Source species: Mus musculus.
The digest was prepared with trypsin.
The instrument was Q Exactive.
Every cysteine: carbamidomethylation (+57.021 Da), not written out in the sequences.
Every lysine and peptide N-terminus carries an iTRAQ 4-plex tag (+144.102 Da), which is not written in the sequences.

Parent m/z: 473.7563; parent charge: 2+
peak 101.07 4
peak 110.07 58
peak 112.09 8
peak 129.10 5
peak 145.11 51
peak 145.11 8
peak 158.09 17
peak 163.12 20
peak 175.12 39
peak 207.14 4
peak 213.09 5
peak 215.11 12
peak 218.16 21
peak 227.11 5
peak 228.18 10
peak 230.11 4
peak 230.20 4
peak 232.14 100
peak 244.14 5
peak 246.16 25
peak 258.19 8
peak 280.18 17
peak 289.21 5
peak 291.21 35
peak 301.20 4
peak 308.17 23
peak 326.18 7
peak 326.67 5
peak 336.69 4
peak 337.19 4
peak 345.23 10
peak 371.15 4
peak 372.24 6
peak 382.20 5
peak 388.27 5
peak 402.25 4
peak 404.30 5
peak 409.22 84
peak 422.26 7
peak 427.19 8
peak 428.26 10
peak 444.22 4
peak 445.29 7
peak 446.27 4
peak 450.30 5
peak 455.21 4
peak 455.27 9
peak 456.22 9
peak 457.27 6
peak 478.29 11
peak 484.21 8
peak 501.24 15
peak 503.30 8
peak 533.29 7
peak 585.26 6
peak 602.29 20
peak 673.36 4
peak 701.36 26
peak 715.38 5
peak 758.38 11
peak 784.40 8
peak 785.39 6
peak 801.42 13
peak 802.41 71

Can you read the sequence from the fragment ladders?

Precursor m/z = 473.7563, charge = 2+, neutral mass = 945.498 Da.

y series, read from the C-terminus, starting from water plus a proton (19.018):
y1 175.12: +156.10 = R
y2 232.14: +57.02 = G
y4 444.22: +212.08 = possibly D + P
y5 501.24: +57.02 = G
y6 602.29: +101.05 = T
y7 701.36: +99.07 = V
Taking the last y ion from MH+ leaves 245.15 = T with the terminal +144.10

b series from the N-terminal end, starting value H+ (1.007):
b1 246.16: +245.15 = T with the terminal +144.10
b2 345.23: +99.07 = V
b3 446.27: +101.04 = T
b4 503.30: +57.03 = G
b6 715.38: +212.08 = possibly D + P
Subtract the last b ion from the whole peptide (MH+, less water): 213.11 = possibly G + R, or N + V

Result: TVTG[212.08]GR, incomplete where a mass is shown.

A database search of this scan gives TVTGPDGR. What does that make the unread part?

PD accounts for the 212.08 gap (calc. 212.080).
Peptide mass: 945.500 Da (calculated).

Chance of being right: 0.99
Assigned peaks:
  232.14 y2
  145.11 intact tag
  175.12 y1
  701.36 y7
  246.16 b1
  218.16 a1
  602.29 y6
  158.09 y1-NH3
  501.24 y5
  215.11 y2-NH3
  428.26 b3-H2O
  345.23 b2
  503.30 b4
  484.21 y5-NH3
  427.19 y4-NH3
  112.09 Imm-R-NH3
  585.26 y6-NH3
  715.38 b6
  444.22 y4
  446.27 b3
  371.15 internal-TGPD